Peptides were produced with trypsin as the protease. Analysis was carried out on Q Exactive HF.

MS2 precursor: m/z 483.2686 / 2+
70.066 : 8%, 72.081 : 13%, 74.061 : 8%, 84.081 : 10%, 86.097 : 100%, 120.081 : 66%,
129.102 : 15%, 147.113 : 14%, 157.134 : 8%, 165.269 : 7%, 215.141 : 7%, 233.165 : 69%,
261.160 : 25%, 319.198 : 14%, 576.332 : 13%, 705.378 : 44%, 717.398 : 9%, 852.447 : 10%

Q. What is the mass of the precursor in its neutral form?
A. 964.523 Da; that is (m/z − 1.00728) times 2.

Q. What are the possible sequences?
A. LFEASVTAK
Estimated probability: 0.99

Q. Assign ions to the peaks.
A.
y1: 147.113
y3: 319.198
y6: 576.332
y7: 705.378
y8: 852.447
b2: 261.160
y1-H2O: 129.102
a2: 233.165
immonium V: 72.081
immonium T: 74.061
immonium K-NH3: 84.081
immonium L/I: 86.097
immonium F: 120.081

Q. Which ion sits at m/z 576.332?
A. m/z: 576.332 | Ion: y6 | Description: the last 6 residues (ASVTAK), charge 1+

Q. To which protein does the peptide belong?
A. Amino acid-binding ACT protein (NMQ05_16120, A0ACD4B5G4, Microbacterium maritypicum), residues 135 to 143 (shared; other genes: 1).